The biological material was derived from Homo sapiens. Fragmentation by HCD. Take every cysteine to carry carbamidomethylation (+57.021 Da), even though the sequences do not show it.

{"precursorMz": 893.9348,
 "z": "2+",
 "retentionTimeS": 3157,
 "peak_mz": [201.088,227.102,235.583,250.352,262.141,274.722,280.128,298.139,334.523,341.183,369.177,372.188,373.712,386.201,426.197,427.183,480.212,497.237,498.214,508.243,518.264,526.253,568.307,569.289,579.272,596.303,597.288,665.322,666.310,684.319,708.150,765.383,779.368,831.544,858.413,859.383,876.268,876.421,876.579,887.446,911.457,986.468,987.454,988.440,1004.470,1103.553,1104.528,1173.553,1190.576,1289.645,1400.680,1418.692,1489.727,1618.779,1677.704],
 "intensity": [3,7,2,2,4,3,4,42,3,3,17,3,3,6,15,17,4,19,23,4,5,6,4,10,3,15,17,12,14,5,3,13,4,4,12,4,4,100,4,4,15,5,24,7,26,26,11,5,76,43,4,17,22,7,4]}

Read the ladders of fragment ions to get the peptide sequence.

Precursor m/z 893.9348, charge 2+, neutral mass 1785.855 Da.

y ions: C-terminus first, starting mass water plus a proton (19.018):
y2 262.141: +243.123 = a gap, perhaps D + K, or R + S
y4 518.264: +256.123 = maybe Q + Q
y5 665.322: +147.058 = F
y6 779.368: +114.046 = N
y7 876.421: +97.053 = P
y8 1004.470: +128.049 = Q
y9 1103.553: +99.083 = V
y10 1190.576: +87.023 = S
y11 1289.645: +99.069 = V
y12 1418.692: +129.047 = maybe E
y13 1489.727: +71.035 = A
y14 1618.779: +129.052 = E
Gap between the last y ion and the whole peptide (MH+): 168.08 = a gap, perhaps A + P

Beginning at a proton (1.007), read the b ions from the N-terminus:
b? 298.139: +297.132 = a gap of unknown composition
b? 369.177: +71.038 = A
b? 498.214: +129.037 = maybe E
b? 597.288: +99.074 = V
b? 684.319: +87.031 = S
b? 911.457: +227.138 = a gap, perhaps A + R, or L/I + N, or Q + V

Reading, N- to C-terminus: {168.08}EA{129.037}VSVQPNF{256.123}{243.123} (unresolved stretches are given as masses).

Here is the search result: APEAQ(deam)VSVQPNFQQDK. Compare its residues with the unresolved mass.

- AP: calculated 168.090, observed 168.08
- Q(deam): calculated 129.043, observed 129.037
- QQ: calculated 256.117, observed 256.123
- DK: calculated 243.122, observed 243.123
The peptide's calculated mass is 1785.853 Da.

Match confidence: confident, 99%
Fragment ions: 876.421 y7, 1190.576 y10, 1289.645 y11, 298.139 b3, 1103.553 y9, 1004.470 y8, 987.454 y8-17, 498.214 b5, 1489.727 y13, 1418.692 y12, 427.183 int PEAQ(deam), 369.177 b4, 597.288 b6, 911.457 b9, 666.310 b7-18, 765.383 b8-18, 665.322 y5, 858.413 y15^2+, 1104.528 b11-18, 569.289 a6, 1618.779 y14, 227.102 int PE, 526.253 int PEAQ(deam)V, 684.319 b7, 1173.553 y10-17, 986.468 y8-18, 518.264 y4, 262.141 y2, 1400.680 y12-18, 280.128 b3-18, 779.368 y6, 859.383 y7-17, 480.212 b5-18, 579.272 b6-18, 372.188 y3-18, 201.088 int EA, 341.183 a4